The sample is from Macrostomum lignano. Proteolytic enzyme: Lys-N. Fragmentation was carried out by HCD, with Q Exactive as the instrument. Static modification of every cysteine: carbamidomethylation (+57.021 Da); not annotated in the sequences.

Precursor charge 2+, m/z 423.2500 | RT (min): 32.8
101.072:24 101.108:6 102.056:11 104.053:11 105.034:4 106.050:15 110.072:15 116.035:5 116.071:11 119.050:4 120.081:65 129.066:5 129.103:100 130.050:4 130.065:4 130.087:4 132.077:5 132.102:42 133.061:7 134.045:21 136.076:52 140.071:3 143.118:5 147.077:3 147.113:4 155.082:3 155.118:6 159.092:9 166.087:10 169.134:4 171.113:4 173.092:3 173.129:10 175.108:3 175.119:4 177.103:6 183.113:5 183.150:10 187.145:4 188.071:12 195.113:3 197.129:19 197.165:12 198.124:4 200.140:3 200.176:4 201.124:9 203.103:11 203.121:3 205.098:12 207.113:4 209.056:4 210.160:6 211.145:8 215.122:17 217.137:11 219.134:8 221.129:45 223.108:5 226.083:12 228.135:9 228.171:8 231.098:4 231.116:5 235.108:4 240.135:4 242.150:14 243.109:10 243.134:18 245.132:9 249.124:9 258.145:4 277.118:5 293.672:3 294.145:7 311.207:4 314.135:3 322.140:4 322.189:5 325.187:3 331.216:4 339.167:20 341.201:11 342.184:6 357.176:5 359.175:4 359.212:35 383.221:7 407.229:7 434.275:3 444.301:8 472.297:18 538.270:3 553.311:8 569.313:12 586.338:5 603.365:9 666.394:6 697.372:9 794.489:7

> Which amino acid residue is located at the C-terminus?
L/I = leucine or isoleucine.

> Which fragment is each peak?
  132.102 y1
  359.212 b3
  101.072 imm. Q
  243.134 y2-17
  472.297 b4
  242.150 y2-18
  569.313 b5-17
  104.053 imm. M
  341.201 b3-18
  697.372 b6-17
  228.171 b2
  211.145 b2-17
  444.301 a4
  210.160 b2-18
  101.108 a1
  342.184 b3-17
  357.176 y3-17
  586.338 b5
  359.175 internal-MLN
  331.216 a3
  200.176 a2
  293.672 b5^2+

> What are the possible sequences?
KVMLNQL
How sure: 99%

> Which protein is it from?
Vitellogenin domain-containing protein (BOX15_Mlig024341g3, A0A267GF58), residues 442 to 448 (other genes whose proteins hold it: 4).

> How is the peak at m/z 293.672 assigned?
At m/z 293.672: b5^2+, corresponding to the first 5 residues (KVMLN), charge 2+.